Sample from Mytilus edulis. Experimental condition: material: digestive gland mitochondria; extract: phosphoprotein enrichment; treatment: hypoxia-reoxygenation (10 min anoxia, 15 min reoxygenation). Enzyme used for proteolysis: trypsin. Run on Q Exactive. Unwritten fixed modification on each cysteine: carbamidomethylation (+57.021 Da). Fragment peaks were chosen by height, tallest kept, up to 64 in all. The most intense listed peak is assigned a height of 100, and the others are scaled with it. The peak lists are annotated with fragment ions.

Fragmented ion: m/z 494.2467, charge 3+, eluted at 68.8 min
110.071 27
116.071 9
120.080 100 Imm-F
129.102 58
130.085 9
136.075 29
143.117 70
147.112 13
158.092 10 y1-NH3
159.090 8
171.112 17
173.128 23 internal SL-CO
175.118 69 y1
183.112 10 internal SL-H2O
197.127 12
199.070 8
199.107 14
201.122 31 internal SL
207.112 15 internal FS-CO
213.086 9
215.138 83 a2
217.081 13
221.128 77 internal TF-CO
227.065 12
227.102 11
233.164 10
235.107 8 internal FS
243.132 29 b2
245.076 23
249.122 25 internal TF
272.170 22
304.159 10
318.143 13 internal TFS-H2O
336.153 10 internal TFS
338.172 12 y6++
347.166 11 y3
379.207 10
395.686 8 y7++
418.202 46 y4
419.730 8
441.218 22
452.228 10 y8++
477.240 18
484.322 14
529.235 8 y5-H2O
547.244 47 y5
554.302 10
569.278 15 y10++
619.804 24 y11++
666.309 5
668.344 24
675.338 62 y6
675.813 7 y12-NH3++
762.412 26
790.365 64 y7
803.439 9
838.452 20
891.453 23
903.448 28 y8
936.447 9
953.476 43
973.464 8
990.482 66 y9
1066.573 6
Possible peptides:
1) LETFSLDKEAGDR, probability 99%
Modified residues: none
Elemental formula: C63H101N17O24
Error: -1.5 ppm
Intensity explained: 59%
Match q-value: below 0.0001
Taxon: Mytilus edulis
Precursor neutral mass: 1479.718 Da